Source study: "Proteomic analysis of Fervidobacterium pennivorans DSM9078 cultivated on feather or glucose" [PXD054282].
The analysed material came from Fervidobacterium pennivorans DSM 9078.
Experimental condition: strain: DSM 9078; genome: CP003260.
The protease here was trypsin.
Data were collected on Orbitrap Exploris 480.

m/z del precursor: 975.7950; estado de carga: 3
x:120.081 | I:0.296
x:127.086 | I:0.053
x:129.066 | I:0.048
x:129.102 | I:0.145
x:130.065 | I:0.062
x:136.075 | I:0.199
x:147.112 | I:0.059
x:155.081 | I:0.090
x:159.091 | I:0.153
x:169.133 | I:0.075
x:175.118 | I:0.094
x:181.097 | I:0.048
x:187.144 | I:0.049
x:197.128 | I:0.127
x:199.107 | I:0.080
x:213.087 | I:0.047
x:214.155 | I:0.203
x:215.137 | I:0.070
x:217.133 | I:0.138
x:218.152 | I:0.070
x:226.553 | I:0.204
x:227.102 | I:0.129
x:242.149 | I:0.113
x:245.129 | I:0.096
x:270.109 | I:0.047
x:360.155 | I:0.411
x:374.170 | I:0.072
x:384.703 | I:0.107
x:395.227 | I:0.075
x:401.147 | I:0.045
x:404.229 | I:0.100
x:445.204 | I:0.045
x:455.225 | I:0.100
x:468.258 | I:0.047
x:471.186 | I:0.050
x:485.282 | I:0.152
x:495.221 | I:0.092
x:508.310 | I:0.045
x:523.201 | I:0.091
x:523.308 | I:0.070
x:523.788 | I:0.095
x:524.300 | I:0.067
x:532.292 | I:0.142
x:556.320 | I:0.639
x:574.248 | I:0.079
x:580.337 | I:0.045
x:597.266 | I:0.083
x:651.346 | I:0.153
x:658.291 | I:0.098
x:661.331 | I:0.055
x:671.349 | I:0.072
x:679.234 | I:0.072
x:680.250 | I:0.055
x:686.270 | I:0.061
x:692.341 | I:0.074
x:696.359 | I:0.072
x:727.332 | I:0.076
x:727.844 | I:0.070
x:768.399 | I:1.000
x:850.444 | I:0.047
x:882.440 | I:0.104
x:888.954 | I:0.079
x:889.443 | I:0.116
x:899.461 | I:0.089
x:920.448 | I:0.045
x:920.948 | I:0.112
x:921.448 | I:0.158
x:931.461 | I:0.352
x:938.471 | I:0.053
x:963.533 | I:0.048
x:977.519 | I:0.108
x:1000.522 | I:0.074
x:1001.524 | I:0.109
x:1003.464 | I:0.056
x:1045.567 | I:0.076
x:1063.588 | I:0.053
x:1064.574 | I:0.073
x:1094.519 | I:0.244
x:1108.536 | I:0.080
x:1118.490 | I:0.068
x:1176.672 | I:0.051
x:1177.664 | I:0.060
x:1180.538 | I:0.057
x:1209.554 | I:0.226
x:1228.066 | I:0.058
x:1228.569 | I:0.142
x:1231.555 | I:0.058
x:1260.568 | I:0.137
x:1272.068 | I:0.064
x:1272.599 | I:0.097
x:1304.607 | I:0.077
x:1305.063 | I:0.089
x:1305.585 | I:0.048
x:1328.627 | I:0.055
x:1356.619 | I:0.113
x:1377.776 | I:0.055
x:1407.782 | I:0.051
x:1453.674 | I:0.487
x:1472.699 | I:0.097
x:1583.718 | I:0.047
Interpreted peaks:
- y1, 175.118
- y4, 485.282
- y5, 556.320
- y6, 671.349
- y7, 768.399
- y7++, 384.703
- y8, 931.461
- y9, 1094.519
- y10, 1209.554
- y11, 1356.619
- y12, 1453.674
- y12++, 727.332
- y20++, 1228.569
- b2, 242.149
- b7, 899.461
- b12, 1472.699
- y4-NH3, 468.258
- b6-NH3, 696.359
- b7-NH3, 882.440
- b9-NH3, 1108.536
- b12-H2O++, 727.844
- b21-H2O++, 1260.568
- a2, 214.155
- internal PE-CO, 199.107
- internal PD, 213.087
- internal PF-CO, 217.133
- internal PE, 227.102
- internal PF, 245.129
- internal PFD, 360.155
- internal PEF, 374.170
- internal PEFA, 445.204
- internal PDAPN, 495.221
- internal PEFAE, 574.248
- Imm-F, 120.081
- Imm-Y, 136.075
- Imm-W, 159.091
Sequences that fit:
#1 QIIDKDWPEFAEPFDYYPDAPNVR [very strong, 99%]
Mass error: -0.9 ppm
Share of listed intensity explained: 57%
Bonds covered: 13 of 23
From protein: sucrose-phosphate synthase (Ferpe_0508, H9UAV3)
Position in protein: 59-82
Stretches of unproven order: Q1-I2, I3-D4, K5-W7, P8-E12, P21-V23